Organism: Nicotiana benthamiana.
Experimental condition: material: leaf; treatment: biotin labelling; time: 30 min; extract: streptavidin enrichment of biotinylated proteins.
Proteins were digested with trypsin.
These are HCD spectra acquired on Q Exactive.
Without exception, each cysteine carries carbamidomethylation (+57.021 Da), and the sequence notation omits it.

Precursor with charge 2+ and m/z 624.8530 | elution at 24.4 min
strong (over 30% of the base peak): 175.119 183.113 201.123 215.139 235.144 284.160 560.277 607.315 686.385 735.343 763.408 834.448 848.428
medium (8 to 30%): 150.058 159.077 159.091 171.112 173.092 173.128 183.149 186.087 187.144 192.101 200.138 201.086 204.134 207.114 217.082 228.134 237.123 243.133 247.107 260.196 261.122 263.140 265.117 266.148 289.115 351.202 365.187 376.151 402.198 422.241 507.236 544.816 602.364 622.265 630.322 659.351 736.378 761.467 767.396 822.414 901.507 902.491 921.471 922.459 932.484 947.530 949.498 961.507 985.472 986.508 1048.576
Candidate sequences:
1. VTTLAGVGQAGFK - 0.99
PTMs: none
Chemical formula: C56H93N15O17
Bond coverage: 7 of 12
Precursor neutral mass: 1247.691 Da
What each peak is:
173.128	a2
183.113	b2-H2O
201.123	b2
228.134	int(AGV)
284.160	b3-H2O
351.202	y3
422.241	y4
607.315	y6
763.408	y8
834.448	y9
947.530	y10
1048.576	y11